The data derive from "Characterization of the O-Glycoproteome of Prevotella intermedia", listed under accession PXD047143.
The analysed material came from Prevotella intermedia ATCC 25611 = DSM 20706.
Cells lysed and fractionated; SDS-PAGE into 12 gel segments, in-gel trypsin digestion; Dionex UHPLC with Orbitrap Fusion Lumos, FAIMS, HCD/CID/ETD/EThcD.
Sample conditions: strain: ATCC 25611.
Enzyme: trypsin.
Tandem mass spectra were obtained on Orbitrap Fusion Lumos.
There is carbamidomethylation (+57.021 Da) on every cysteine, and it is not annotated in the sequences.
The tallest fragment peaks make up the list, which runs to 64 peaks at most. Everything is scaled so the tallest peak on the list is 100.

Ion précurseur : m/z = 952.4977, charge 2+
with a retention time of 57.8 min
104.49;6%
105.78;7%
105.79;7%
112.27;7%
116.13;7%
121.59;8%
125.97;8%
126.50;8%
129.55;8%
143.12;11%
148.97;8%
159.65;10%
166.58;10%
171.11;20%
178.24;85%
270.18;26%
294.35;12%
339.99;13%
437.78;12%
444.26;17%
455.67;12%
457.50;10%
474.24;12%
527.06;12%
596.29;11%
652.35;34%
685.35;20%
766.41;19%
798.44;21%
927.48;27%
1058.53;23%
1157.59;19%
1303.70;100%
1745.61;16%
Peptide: GIVMAEPPTELFIEMVK - 90%
PTMs: none
Precursor mass error: -1.4 ppm
Intensity explained: 37%
Precursor neutral mass: 1902.981 Da
Annotated peaks:
y6	766.41
y11	1303.70
y11++	652.35
b2	171.11
b3	270.18
a2	143.12
PPTELF internal	685.35